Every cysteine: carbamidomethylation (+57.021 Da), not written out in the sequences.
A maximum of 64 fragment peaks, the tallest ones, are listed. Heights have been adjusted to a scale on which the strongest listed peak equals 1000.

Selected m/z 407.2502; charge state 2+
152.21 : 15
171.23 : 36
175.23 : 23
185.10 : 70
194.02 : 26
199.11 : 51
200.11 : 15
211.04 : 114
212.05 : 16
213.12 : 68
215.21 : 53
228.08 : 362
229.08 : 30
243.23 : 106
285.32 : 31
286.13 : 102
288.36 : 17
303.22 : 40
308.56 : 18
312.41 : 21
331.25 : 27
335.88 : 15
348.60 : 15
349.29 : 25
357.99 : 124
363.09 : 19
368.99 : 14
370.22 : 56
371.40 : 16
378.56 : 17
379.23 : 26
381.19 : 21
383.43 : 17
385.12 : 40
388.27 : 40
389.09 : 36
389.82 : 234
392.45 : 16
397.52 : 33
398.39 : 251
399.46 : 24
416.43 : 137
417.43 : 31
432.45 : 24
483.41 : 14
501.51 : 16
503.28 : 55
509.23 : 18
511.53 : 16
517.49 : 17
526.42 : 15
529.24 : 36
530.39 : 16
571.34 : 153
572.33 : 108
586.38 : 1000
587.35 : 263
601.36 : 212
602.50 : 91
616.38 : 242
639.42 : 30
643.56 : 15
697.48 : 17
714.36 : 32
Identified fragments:
| m/z | ion |
|---|---|
| 586.38 | y5 |
| 228.08 | b2 |
| 587.35 | y5 M+1 |
| 416.43 | y3 |
| 357.99 | y6²⁺ |
| 211.04 | b2-NH3 |
| 286.13 | y2-NH3 |
| 370.22 | a4 |
| 303.22 | y2 |
| 529.24 | y4 |
| 714.36 | y6 |
| 417.43 | y3 M+1 |
| 639.42 | b6 |
| 175.23 | y1 |
| 381.19 | b4-NH3 |
| 530.39 | y4 M+1 |
Leading candidate: VQGILQR
How sure: 0.99
Next best: none
Mods: none
Molecular formula: C35H64N12O10
Error: -1.2 ppm
Intensity explained: 49%
Protein match: ATP synthase subunit beta (atpD, Q1CX36)
Position in protein: 379-385
Organism: Myxococcus xanthus
Order not fixed by the main ion series: none

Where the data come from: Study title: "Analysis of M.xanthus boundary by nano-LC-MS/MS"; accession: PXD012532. Species sampled: Myxococcus xanthus DK 1622. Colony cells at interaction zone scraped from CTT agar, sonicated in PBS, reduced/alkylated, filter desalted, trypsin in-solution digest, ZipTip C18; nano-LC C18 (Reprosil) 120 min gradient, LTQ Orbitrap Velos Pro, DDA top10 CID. The digest was prepared with trypsin. The instrument was LTQ Orbitrap Velos, and the fragmentation method was CID. Expect fragment mass errors of up to 0.5 m/z.